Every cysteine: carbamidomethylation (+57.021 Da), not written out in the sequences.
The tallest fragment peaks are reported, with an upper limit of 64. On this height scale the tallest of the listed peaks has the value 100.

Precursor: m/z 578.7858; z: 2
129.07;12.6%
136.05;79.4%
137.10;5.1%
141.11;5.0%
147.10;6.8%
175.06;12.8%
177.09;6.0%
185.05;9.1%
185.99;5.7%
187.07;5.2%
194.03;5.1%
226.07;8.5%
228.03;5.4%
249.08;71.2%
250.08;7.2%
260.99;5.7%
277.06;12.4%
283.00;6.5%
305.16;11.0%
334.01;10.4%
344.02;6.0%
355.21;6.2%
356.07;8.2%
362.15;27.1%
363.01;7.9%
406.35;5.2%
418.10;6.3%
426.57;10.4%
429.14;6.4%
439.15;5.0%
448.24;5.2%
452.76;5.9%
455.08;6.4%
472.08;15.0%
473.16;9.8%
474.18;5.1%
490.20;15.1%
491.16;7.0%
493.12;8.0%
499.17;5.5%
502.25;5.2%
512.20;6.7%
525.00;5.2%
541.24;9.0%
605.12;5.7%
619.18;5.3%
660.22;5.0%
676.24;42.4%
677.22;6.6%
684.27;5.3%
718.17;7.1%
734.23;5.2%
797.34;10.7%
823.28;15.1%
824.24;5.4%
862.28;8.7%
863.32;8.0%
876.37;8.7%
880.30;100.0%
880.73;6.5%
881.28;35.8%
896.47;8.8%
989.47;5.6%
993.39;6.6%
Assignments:
y1 +K: 147.10
y3 +GT: 305.16
y4 +G: 362.15
y5 +Q: 490.20
y6 +E: 619.18
y7 +G: 676.24
y8 +F: 823.28
y9 +G: 880.30
b2 +YI: 277.06
b3 +G: 334.01
y1-18: 129.07
y4-18: 344.02
y5-18: 472.08
y9-18: 862.28
a2: 249.08
y4 iso1: 363.01
y7 iso1: 677.22
y8 iso1: 824.24
Call: YIGFGEQGGTK
Chance of being right: 99%
Modifications: none
Precursor error: +0.9 ppm
Share of listed intensity explained: 48%
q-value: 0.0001
Taxon: Trichodesmium erythraeum
Measured neutral mass: 1155.557 Da

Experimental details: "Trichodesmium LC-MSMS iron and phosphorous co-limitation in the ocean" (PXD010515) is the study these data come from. Organism of origin: Trichodesmium erythraeum IMS101. Sample details: strain: IMS101. Digestion: trypsin. The spectra were recorded on Orbitrap Fusion. Fragment m/z values are accurate only to about 0.5.